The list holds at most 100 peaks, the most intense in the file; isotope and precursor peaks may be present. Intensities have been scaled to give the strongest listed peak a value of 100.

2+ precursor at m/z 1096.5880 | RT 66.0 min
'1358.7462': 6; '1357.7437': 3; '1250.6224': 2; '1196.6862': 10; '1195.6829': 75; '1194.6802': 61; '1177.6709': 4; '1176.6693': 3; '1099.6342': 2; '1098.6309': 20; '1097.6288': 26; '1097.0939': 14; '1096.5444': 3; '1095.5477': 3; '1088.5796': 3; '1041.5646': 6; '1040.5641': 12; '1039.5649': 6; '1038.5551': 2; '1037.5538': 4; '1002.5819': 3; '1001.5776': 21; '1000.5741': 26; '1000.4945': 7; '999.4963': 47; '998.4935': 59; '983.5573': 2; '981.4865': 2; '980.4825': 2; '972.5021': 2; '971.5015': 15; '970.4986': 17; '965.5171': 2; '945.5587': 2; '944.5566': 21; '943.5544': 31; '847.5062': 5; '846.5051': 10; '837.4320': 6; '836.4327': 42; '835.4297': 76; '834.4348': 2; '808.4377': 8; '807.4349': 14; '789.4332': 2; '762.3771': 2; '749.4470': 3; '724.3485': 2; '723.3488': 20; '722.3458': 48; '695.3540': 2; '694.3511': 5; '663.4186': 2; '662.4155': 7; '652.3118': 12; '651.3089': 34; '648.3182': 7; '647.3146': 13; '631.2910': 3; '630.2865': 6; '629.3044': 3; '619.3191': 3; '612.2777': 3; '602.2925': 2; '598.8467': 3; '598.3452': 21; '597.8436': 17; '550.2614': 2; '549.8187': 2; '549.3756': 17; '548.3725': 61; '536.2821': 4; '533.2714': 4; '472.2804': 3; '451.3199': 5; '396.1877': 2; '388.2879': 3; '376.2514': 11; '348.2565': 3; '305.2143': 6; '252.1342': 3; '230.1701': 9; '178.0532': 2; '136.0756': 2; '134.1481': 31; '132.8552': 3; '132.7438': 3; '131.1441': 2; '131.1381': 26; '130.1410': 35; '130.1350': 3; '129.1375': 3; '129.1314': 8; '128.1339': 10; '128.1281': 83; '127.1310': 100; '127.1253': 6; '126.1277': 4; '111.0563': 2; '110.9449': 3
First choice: (+304.21)-AC(+57.02)DALYPPGPPSNPK(+304.21) [very strong, 99%]
Mods: a TMTpro tag on the N-terminus, carbamidomethylation on C2 and a TMTpro tag on K15
Monoisotopic mass: 2191.1593 Da
Error: +1.0 ppm
Species: Mus musculus
Observed mass: 2191.161 Da
Residues the ladder does not order: none
Explained peaks:
y1 451.3199
y2 548.3725
y3 662.4155
y4 749.4470
y5 846.5051
y6 943.5544
y7 1000.5741
y9 1194.6802
y9^2 597.8436
y10 1357.7437
b1 376.2514
b2 536.2821
b3 651.3089
b4 722.3458
b5 835.4297
b6 998.4935
y7-NH3 983.5573
y9-H2O 1176.6693
b6-H2O 980.4825
a1 348.2565
a4 694.3511
a5 807.4349
a6 970.4986
int. PPG 252.1342
int. PPSN 396.1877
int. PPGPPS 533.2714
int. PGPPSN 550.2614
immonium Y 136.0756
intact tag 305.2143
tag reporter 126.1277
tag reporter 127.1253
tag reporter 127.1310
tag reporter 128.1281
tag reporter 128.1339
tag reporter 129.1314
tag reporter 129.1375
tag reporter 130.1350
tag reporter 130.1410
tag reporter 131.1381
tag reporter 131.1441
tag reporter 134.1481
y2 13C 549.3756
y9^2 13C 598.3452
y9^2 13C2 598.8467
b3 13C 652.3118
y3 13C 663.4186
a4 13C 695.3540
b4 13C 723.3488
b4 13C2 724.3485
a5 13C 808.4377
b5 13C 836.4327
b5 13C2 837.4320
y5 13C 847.5062
y6 13C 944.5566
y6 13C2 945.5587
a6 13C 971.5015
a6 13C2 972.5021
b6-H2O 13C 981.4865
b6 13C 999.4963
b6 13C2 1000.4945
y7 13C 1001.5776
y7 13C2 1002.5819
y9-H2O 13C 1177.6709
y9 13C 1195.6829
y9 13C2 1196.6862

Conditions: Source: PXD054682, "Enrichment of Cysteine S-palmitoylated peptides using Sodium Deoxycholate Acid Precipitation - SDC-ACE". Species listed for the study: Acyrthosiphon pisum and Mus musculus. The sample: material: tissue membrane protein fraction (pooled TMT mix of six tissues); tmt channels: kidney, heart, brain, liver, brown adipose tissue, white adipose tissue (2 replicates each), tissue mixture; extract: SDC-ACE enriched de-palmitoylated peptides; method: TMTpro labelling, high pH RP fractionation, Orbitrap Exploris 480, HCD; fraction: high pH fraction 05. Protease for the digest: trypsin. The spectra were recorded with HCD fragmentation.